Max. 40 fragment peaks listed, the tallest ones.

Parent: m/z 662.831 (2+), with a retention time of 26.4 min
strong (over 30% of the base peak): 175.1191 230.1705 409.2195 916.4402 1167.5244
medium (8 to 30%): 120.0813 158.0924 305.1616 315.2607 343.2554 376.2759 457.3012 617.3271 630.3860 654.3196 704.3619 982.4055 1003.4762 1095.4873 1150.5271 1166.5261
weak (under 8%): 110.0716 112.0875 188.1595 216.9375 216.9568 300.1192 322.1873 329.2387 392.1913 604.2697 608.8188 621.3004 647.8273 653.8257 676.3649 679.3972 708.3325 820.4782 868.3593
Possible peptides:
1) [TMT6plex]-LNC[Carbamidomethyl]SPDSFR, 99%
Modified residues: a TMT 6/10/11-plex tag on the N-terminus and carbamidomethylation on C3
Chemical formula: C53[13C]4H90N15[15N]O18S
Calculated mass: 1323.6444 Da
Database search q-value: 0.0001
Precursor neutral mass: 1323.647 Da
Explained peaks:
175.1191,y1
322.1873,y2
409.2195,y3
621.3004,y5
708.3325,y6
868.3593,y7
982.4055,y8
343.2554,b1
457.3012,b2
617.3271,b3
704.3619,b4
916.4402,b6
1003.4762,b7
158.0924,y1-NH3
305.1616,y2-NH3
392.1913,y3-NH3
604.2697,y5-NH3
315.2607,a1
676.3649,a4
653.8257,p-H2O++
654.3196,p-NH3++
300.1192,internal-SPD
112.0875,Imm-R-NH3
120.0813,Imm-F
230.1705,tag ion

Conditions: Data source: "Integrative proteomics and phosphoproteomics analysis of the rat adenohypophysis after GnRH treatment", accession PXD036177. Organism(s): Rattus norvegicus. The sample: material: adenohypophysis; multiplexed conditions: negative control and GnRH (gonadorelin) treated. Enzyme: trypsin. Instrument used: Q Exactive HF. Fragmentation used: HCD.